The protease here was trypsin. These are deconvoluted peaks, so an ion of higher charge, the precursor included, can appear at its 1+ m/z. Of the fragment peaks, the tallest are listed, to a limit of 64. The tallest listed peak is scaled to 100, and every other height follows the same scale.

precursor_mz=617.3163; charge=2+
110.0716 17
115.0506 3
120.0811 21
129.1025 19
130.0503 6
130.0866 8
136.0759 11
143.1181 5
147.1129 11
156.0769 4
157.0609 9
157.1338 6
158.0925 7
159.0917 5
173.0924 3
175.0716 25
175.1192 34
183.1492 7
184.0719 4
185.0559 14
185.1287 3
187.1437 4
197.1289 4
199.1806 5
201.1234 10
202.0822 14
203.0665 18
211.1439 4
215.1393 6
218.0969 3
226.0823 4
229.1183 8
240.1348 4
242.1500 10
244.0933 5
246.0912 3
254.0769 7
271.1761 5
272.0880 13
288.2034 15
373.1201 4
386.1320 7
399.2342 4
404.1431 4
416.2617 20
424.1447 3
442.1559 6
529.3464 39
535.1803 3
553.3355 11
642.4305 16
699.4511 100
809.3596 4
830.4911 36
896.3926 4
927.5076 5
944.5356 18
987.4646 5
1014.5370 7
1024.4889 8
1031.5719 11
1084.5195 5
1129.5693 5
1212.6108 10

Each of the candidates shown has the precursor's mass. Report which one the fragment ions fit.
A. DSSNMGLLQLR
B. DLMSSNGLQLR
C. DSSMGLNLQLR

A.

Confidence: very high, 99%
Peak assignments: 175.1192 -> y1+; 288.2034 -> y2+; 416.2617 -> y3+; 529.3464 -> y4+; 642.4305 -> y5+; 699.4511 -> y6+; 830.4911 -> y7+; 944.5356 -> y8+; 1031.5719 -> y9+; 203.0665 -> b2+; 404.1431 -> b4+; 535.1803 -> b5+; 158.0925 -> y1-NH3+; 271.1761 -> y2-NH3+; 399.2342 -> y3-NH3+; 927.5076 -> y8-NH3+; 1014.5370 -> y9-NH3+; 185.0559 -> b2-H2O+; 272.0880 -> b3-H2O+; 386.1320 -> b4-H2O+; 175.0716 -> a2+; 184.0719 -> int. SN-H2O; 202.0822 -> int. SN; 218.0969 -> int. NM-CO; 242.1500 -> int. LQ; 246.0912 -> int. NM